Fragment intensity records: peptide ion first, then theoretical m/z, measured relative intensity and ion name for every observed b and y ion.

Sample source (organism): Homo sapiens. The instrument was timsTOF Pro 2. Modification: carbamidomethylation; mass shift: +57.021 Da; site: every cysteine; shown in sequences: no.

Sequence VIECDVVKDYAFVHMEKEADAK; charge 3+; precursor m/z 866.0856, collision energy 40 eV
    213.160 = 15 [b2]
    218.150 = 15 [y2]
    333.177 = 73 [y3]
    342.202 = 24 [b3]
    404.214 = 49 [y4]
    502.233 = 16 [b4]
    529.750 = 100 [y9^2]
    529.763 = 68 [b9^2]
    533.257 = 55 [y5]
    579.285 = 35 [y10^2]
    611.295 = 13 [b10^2]
    617.260 = 44 [b5]
    652.819 = 62 [y11^2]
    661.352 = 51 [y6]
    688.337 = 67 [y12^2]
    716.328 = 26 [b6]
    790.394 = 66 [y7]
    815.397 = 39 [b7]
    827.383 = 26 [y14^2]
    838.411 = 87 [b14^2]
    891.430 = 54 [y15^2]
    903.931 = 32 [b15^2]
    921.435 = 43 [y8]
    1032.500 = 12 [b17^2]
    1048.012 = 29 [y18^2]
    1058.494 = 28 [y9]
    1058.519 = 54 [b9]
    1097.021 = 28 [b18^2]
    1128.027 = 30 [y19^2]
    1190.053 = 82 [b20^2]
    1192.548 = 32 [y20^2]
    1225.572 = 34 [b21^2]
    1249.091 = 24 [y21^2]
    1292.619 = 52 [b11]
    1304.630 = 30 [y11]
    1439.688 = 32 [b12]

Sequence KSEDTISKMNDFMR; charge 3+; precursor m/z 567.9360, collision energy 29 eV
    216.134 = 56 [b2]
    306.159 = 32 [y2]
    407.173 = 9 [y6^2]
    445.235 = 37 [b8^2]
    453.228 = 57 [y3]
    460.204 = 46 [b4]
    471.220 = 54 [y7^2]
    514.736 = 59 [y8^2]
    561.251 = 41 [b5]
    567.777 = 8 [b10^2]
    568.255 = 52 [y4]
    571.278 = 37 [y9^2]
    621.802 = 34 [y10^2]
    625.290 = 58 [b11^2]
    674.336 = 39 [b6]
    679.316 = 14 [y11^2]
    682.298 = 61 [y5]
    743.837 = 7 [y12^2]
    761.368 = 30 [b7]
    787.353 = 50 [y13^2]
    813.338 = 100 [y6]
    889.463 = 7 [b8]
    941.433 = 22 [y7]
    1028.465 = 61 [y8]
    1141.549 = 7 [y9]
    1242.597 = 7 [y10]

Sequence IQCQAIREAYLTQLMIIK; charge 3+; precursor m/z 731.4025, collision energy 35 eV
    242.150 = 69 [b2]
    739.924 = 26 [y12^2]
    796.466 = 100 [y13^2]
    910.463 = 80 [b15^2]
    967.005 = 92 [b16^2]
    976.029 = 84 [y16^2]
    1023.547 = 12 [b17^2]
    1070.541 = 40 [b9]

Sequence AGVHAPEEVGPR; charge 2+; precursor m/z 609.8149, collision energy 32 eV
    365.193 = 100 [b4]
    436.230 = 62 [b5]
    783.400 = 53 [y7]
    854.437 = 22 [y8]
    991.496 = 31 [y9]